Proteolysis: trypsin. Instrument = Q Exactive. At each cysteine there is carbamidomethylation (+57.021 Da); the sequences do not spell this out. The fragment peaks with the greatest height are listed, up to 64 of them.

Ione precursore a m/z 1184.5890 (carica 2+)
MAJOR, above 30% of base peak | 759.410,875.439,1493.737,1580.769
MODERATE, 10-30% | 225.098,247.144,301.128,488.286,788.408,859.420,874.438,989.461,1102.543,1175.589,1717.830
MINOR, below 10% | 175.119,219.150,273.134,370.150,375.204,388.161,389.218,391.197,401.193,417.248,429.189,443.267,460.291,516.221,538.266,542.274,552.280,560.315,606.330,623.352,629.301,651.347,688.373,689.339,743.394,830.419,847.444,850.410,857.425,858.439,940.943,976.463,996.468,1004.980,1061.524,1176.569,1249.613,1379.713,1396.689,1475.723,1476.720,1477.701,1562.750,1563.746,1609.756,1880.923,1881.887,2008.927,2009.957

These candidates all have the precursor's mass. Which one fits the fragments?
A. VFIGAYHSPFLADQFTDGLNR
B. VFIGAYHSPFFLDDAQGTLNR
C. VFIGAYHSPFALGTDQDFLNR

Answer: B

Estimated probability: 99%
Marked peaks: 175.119 [y1] | 219.150 [a2] | 225.098 [int HS] | 247.144 [b2] | 273.134 [int YH-CO] | 301.128 [int YH] | 370.150 [int YHS-H2O] | 388.161 [int YHS] | 389.218 [int FIGA] | 417.248 [b4] | 429.189 [int GAYH] | 460.291 [a5] | 488.286 [b5] | 560.315 [y5] | 623.352 [a6] | 651.347 [b6] | 688.373 [y6] | 759.410 [y7] | 788.408 [b7] | 847.444 [a8] | 850.410 [y15-H2O^2] | 857.425 [b8-H2O] | 859.420 [y15^2] | 874.438 [y8] | 875.439 [b8] | 940.943 [y16^2] | 976.463 [y17^2] | 989.461 [y9] | 996.468 [y18-NH3^2] | 1004.980 [y18^2] | 1061.524 [y19^2] | 1102.543 [y10] | 1175.589 [parent-H2O^2] | 1249.613 [y11] | 1379.713 [b12] | 1396.689 [y12] | 1475.723 [y13-H2O] | 1476.720 [b13-H2O] | 1493.737 [y13] | 1562.750 [y14-H2O] | 1563.746 [y14-NH3] | 1580.769 [y14] | 1609.756 [b14] | 1717.830 [y15] | 2008.927 [y18]